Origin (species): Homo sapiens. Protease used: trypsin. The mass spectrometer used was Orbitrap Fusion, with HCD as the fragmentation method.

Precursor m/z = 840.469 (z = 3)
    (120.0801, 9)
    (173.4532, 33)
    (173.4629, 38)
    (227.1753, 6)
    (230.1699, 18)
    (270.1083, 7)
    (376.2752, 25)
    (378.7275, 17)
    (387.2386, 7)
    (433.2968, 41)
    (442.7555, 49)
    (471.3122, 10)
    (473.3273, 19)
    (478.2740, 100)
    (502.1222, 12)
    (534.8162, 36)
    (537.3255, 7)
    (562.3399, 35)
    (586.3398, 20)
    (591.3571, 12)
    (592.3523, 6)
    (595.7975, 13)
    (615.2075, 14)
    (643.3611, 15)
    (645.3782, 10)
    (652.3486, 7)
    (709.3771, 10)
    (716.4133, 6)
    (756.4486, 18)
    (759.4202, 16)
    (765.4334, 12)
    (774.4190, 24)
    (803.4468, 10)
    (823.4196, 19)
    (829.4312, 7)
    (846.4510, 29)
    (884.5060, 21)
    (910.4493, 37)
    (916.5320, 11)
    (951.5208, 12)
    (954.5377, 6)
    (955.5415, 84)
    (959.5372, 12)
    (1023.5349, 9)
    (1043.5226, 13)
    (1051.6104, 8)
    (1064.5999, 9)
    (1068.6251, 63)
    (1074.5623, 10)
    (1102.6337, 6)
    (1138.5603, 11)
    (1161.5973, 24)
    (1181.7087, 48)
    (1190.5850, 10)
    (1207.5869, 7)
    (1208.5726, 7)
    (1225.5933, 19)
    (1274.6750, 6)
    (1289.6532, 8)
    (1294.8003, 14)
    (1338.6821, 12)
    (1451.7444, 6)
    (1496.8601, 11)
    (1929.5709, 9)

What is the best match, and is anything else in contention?
1. [TMT6plex]-LQN[Deamidated]GLQALLISDLSNM[Oxidation]EGK[TMT6plex] (confidence 0.99)

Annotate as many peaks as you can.
955.5415 (b7), 1068.6251 (b8), 1181.7087 (b9), 433.2968 (y2), 910.4493 (y6), 562.3399 (y3), 846.4510 (y6-CH4SO), 376.2752 (y1), 774.4190 (y12-NH3++), 1161.5973 (y9-CH4SO), 884.5060 (b6), 586.3398 (b3), 1225.5933 (y9), 823.4196 (y5), 230.1699 (tag ion), 756.4486 (b5), 759.4202 (y5-CH4SO), 643.3611 (b4), 1294.8003 (b10), 1338.6821 (y10), 959.5372 (y7-CH4SO), 1138.5603 (y8), 1496.8601 (b12), 645.3782 (y4-CH4SO), 1074.5623 (y8-CH4SO), 471.3122 (b2), 709.3771 (y4), 1023.5349 (y7), 1207.5869 (y9-H2O), 1208.5726 (y9-NH3), 1274.6750 (y10-CH4SO), 227.1753 (LL internal)

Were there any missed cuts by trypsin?
No missed cleavages.

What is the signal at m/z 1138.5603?
It is y8 at m/z 1138.5603: the last 8 residues (DLSNMEGK), charge 1+.

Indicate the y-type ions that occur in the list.
y1, y2, y3, y4, y5, y6, y7, y8, y9 and y10.